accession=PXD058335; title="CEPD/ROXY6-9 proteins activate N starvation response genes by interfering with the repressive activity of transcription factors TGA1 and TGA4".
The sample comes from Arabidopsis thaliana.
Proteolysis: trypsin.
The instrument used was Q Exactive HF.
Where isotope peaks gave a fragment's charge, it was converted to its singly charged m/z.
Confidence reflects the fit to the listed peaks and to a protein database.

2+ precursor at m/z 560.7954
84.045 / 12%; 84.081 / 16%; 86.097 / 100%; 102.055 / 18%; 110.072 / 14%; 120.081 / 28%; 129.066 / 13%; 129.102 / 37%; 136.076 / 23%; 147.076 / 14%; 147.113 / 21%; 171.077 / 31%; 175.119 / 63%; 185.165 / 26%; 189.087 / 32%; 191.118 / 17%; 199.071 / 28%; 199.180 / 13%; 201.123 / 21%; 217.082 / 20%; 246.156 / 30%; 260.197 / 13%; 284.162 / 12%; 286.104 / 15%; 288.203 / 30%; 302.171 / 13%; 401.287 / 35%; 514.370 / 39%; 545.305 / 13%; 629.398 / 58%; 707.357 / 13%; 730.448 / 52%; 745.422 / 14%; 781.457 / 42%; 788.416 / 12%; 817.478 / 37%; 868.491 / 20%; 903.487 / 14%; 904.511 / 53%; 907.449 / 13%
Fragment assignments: 175.119 = y1 +R, 288.203 = y2 +I, 401.287 = y3 +L, 514.370 = y4 +L, 629.398 = y5 +D, 730.448 = y6 +T, 817.478 = y7 +S, 904.511 = y8 +S, 217.082 = b2 +ES, 199.071 = b2-H2O, 286.104 = b3-H2O, 102.055 = a1, 189.087 = a2, 84.045 = imm E-H2O, 86.097 = imm L/I
Interpretation: ESSSTDLLIR
Match confidence: 0.99
Modifications: none; Elemental formula: C46H81N13O19; Mass error: -0.8 ppm; Intensity explained: 55%; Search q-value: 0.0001; Order not fixed by the main ion series: E1-S2